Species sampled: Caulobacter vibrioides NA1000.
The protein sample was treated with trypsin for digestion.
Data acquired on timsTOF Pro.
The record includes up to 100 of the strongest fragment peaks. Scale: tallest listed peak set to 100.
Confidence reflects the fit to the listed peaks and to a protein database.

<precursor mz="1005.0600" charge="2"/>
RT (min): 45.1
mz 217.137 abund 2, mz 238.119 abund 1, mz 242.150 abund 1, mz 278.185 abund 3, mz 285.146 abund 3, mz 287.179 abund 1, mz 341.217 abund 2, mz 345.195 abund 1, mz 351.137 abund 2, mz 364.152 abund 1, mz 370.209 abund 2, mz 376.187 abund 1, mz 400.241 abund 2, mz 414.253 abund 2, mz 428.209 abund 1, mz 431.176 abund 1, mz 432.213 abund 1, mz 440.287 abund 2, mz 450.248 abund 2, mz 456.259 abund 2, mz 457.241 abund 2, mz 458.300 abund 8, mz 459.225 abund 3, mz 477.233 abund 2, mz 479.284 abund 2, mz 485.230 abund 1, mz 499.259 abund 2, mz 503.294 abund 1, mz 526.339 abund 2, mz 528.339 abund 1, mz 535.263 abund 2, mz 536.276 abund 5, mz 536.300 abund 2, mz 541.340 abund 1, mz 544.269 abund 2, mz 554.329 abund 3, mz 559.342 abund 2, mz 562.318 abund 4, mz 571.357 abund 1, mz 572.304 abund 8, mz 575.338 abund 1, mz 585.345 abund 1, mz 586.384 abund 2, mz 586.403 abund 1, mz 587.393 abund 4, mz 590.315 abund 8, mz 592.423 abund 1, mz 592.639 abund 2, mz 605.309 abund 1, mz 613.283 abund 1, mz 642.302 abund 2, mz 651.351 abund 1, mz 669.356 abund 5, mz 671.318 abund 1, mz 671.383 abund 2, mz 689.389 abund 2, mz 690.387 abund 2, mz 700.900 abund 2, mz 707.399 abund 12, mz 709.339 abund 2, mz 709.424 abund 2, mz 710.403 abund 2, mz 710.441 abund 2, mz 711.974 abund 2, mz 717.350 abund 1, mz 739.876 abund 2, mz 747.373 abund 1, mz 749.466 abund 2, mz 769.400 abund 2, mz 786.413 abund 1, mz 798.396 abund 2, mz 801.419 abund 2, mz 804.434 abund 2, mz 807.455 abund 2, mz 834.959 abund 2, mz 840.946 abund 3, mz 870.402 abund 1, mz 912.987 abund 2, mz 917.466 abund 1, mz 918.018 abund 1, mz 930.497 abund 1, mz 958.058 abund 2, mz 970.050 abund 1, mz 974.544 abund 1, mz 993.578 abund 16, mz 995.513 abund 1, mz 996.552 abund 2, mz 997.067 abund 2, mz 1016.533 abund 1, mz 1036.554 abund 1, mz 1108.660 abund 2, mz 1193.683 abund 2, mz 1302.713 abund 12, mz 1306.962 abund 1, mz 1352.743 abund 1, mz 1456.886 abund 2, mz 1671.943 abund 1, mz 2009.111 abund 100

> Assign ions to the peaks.
- 458.300: y4
- 586.384: y5
- 749.466: y6
- 993.578: y8
- 1193.683: y10
- 834.959: y15 2+
- 912.987: y17 2+
- 242.150: b3
- 341.217: b4
- 554.329: b7
- 669.356: b8
- 1016.533: b11
- 440.287: y4-H2O
- 651.351: b8-H2O
- 996.552: precursor-NH3 2+
- 2009.111: precursor

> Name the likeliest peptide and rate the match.
ALGVGGVDFSLPFYKPLTK (prob. 0.99)

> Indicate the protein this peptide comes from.
LPS-assembly protein LptD (lptD, A0A0H3CA88), residues 532 to 550.

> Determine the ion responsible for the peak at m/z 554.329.
The ion b7 accounts for m/z 554.329: the first 7 residues (ALGVGGV), charge 1+.